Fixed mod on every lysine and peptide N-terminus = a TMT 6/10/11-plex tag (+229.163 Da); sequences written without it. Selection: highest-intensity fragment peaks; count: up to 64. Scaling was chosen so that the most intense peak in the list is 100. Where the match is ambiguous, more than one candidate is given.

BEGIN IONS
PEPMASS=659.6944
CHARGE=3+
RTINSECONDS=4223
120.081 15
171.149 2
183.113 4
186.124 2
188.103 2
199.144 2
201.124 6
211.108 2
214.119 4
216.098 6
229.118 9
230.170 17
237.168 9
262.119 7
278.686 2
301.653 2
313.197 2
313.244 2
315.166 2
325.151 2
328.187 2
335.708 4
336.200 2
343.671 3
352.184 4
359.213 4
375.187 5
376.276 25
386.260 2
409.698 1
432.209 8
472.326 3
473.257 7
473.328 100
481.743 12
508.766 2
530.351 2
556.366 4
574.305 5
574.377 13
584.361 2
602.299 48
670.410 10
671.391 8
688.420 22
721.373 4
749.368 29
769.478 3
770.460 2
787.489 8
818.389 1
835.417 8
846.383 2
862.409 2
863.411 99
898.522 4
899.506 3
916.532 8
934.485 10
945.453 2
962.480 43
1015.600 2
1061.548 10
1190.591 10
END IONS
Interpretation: ENEFNVVEVNTPK (99%)
Error: -0.3 ppm; Share of listed intensity explained: 91%; Backbone bonds with an ion: 12 of 12; Species: Drosophila melanogaster; Order not shown by the fragments: none
Identified fragments: 473.328: y2, 863.411: b5, 602.299: b3, 962.480: b6, 749.368: b4, 376.276: y1, 688.420: y4, 230.170: tag ion, 120.081: immonium F, 574.377: y3, 1190.591: b8, 934.485: a6, 670.410: y4-18, 1061.548: b7, 237.168: y2^2+, 229.118: internal VE, 916.532: y6, 787.489: y5, 835.417: a5, 671.391: y4-17, 473.257: b2, 262.119: internal FN, 216.098: internal NT, 201.124: internal VE-28, 574.305: a3, 898.522: y6-18, 214.119: internal NV, 556.366: y3-18, 721.373: a4, 335.708: y4-18^2+, 359.213: b1, 899.506: y6-17, 769.478: y5-18, 770.460: y5-17, 186.124: internal NV-28, 211.108: internal VE-18, 336.200: y4-17^2+, 1015.600: y7, 315.166: internal VNT, 188.103: internal NT-28, 199.144: internal VV, 846.383: b5-17, 278.686: y3-18^2+, 328.187: internal VVE, 171.149: internal VV-28, 945.453: b6-17

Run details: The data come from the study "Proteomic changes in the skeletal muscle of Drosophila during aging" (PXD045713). Organism(s): Drosophila melanogaster. Conditions of this sample: run type: fraction series; strain: w1118; material: thorax (skeletal muscle), male; mixed conditions: age 1 week and 8 weeks; fraction: 7. Proteolysis was carried out with trypsin. Which instrument and fragmentation? Orbitrap Fusion and HCD.